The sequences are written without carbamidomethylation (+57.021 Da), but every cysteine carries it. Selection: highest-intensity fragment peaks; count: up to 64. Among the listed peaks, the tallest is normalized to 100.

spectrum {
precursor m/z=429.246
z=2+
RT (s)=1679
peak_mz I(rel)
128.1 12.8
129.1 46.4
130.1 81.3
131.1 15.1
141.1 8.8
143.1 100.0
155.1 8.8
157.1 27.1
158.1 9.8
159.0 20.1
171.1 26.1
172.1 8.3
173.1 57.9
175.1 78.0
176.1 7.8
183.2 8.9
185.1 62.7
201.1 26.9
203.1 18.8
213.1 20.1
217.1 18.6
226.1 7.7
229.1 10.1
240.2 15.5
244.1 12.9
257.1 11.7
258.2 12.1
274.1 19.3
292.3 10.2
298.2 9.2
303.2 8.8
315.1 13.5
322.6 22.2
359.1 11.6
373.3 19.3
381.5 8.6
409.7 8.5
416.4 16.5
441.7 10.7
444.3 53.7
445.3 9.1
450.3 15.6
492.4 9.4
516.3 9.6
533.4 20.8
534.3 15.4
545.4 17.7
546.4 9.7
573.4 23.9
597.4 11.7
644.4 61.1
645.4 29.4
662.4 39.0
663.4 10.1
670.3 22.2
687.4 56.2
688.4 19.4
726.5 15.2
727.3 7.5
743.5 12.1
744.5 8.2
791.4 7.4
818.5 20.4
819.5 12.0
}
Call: GLNEAVVR
Assignment confidence: 0.99
PTMs: none; Theoretical neutral mass: 856.4767 Da; Intensity explained: 33%; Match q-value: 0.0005; Protein's organism: Mycolicibacterium smegmatis; Observed mass: 856.477 Da; Order taken from the database: G1-L2
Assignments: 143.1 = a2; 157.1 = y1-H2O; 171.1 = b2; 175.1 = y1; 257.1 = a3 or y2-NH3; 274.1 = y2; 373.3 = y3; 444.3 = y4; 445.3 = y4 13C; 573.4 = y5; 670.3 = y6-NH3; 687.4 = y6; 688.4 = y6 13C

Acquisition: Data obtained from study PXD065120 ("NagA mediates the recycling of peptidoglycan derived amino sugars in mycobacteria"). Sample: Mycolicibacterium smegmatis. Conditions of this sample: material: whole cells; medium: Middlebrook 7H9; time: mid-exponential phase (OD600 0.8); genotype: wild type. Digestion protease: trypsin. Instrument of acquisition: Orbitrap Fusion. Fragments were measured at unit resolution, so match them within 0.5 m/z.